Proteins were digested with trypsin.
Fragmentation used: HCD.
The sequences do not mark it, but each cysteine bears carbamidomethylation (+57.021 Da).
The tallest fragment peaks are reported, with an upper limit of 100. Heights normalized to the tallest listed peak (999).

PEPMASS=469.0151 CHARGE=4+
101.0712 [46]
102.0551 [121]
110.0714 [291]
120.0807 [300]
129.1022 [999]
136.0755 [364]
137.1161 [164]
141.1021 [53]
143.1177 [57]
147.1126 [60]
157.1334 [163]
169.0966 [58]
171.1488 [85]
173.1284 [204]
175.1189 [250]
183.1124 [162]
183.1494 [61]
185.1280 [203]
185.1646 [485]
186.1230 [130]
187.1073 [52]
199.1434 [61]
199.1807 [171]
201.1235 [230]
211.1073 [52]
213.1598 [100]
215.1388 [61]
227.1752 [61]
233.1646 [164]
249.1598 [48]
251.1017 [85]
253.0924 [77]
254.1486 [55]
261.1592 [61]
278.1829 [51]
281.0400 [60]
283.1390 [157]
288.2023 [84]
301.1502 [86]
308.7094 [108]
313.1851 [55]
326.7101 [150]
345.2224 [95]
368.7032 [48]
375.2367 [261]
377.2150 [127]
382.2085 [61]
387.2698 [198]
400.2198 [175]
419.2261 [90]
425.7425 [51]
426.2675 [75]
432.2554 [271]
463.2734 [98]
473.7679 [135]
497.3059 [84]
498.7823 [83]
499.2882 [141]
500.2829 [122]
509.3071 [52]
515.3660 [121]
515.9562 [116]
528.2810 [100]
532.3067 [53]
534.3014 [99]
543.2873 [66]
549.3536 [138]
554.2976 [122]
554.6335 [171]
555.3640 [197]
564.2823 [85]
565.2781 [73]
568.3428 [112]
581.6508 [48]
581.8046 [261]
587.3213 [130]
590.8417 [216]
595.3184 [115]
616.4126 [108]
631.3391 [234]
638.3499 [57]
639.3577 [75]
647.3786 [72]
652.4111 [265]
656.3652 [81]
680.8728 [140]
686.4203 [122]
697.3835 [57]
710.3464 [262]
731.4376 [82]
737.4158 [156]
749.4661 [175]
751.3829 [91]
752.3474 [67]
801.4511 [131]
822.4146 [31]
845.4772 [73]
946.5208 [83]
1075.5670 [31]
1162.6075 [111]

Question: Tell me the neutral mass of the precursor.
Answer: 1872.031 Da, where the mass equals 4 times (m/z − 1.00728).

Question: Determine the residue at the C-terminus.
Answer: Arginine, symbol R.

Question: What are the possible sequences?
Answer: IVDGKVVSETNDTKVLR 0.99

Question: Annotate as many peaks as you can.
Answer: E immonium (102.0551); y1 (175.1189); a2 (185.1646); b2 (213.1598); y2 (288.2023); internal-DGK (301.1502); y5 2+ (308.7094); y3 (387.2698); internal-VDGK (400.2198); y8 2+ (473.7679); y4 (515.3660); y14 3+ (515.9562); y15 3+ (554.2976); y15 3+ 13C (554.6335); y10 2+ (581.8046); y16 3+ (587.3213); y5 (616.4126); y11 2+ (631.3391); y12 2+ (680.8728); y6 (731.4376); y7 (845.4772); y8 (946.5208); y9 (1075.5670); y10 (1162.6075)

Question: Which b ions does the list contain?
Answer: b2.

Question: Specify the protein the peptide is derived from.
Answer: Keratin, type I cytoskeletal 18 (KRT18, P05783), residues 413 to 429.

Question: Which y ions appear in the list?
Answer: y1, y2, y3, y4, y5, y6, y7, y8, y9, y10, y11, y12, y14, y15 and y16.

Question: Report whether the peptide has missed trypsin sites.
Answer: 2 skipped, after K5 and K14.